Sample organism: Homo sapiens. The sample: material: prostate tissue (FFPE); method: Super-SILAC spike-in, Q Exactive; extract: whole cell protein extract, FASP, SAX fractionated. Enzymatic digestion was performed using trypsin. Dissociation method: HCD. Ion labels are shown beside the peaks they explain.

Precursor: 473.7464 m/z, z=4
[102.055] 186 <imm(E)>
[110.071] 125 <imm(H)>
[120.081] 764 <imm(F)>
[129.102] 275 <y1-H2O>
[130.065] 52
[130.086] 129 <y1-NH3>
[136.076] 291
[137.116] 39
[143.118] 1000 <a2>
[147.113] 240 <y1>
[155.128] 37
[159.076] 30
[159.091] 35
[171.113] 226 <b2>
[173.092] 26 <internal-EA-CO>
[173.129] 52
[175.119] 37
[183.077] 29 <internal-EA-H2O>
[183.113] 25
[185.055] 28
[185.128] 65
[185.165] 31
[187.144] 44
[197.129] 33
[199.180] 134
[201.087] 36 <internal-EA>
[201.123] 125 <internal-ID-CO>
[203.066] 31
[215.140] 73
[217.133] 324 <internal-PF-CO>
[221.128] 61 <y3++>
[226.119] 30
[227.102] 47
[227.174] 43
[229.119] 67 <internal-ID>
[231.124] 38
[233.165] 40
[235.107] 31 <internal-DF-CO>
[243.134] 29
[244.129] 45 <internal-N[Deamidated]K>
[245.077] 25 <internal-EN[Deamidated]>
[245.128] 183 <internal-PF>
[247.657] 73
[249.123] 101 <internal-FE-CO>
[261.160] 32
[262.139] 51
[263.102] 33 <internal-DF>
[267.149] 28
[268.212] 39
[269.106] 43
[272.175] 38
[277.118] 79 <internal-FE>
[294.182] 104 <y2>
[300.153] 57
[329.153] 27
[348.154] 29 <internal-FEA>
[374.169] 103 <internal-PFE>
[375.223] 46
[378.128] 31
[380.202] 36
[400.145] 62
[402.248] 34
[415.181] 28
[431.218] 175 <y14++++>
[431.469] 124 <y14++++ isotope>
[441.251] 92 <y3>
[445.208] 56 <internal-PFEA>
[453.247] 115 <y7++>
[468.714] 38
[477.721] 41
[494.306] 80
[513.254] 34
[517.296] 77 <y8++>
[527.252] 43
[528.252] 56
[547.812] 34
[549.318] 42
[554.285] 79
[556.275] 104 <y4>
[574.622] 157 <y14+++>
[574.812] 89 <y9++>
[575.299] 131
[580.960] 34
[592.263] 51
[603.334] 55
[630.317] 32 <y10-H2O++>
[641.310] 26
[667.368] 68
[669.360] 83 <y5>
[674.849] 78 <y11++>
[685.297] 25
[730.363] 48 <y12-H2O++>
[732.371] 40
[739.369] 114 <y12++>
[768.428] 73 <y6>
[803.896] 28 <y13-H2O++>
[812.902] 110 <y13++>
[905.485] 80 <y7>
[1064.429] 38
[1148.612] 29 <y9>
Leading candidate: GLPFEAEN[Deamidated]KHVIDFFK - very strong, 99%
Mods: deamidation on N8; Calculated monoisotopic mass: 1890.9516 Da; Mass error: +2.6 ppm; Share of listed intensity explained: 68%; From protein: RNA-binding protein 12 (RBM12, Q9NTZ6); Position in protein: 436-451; Residues the ladder does not order: G1-L2, A6-E7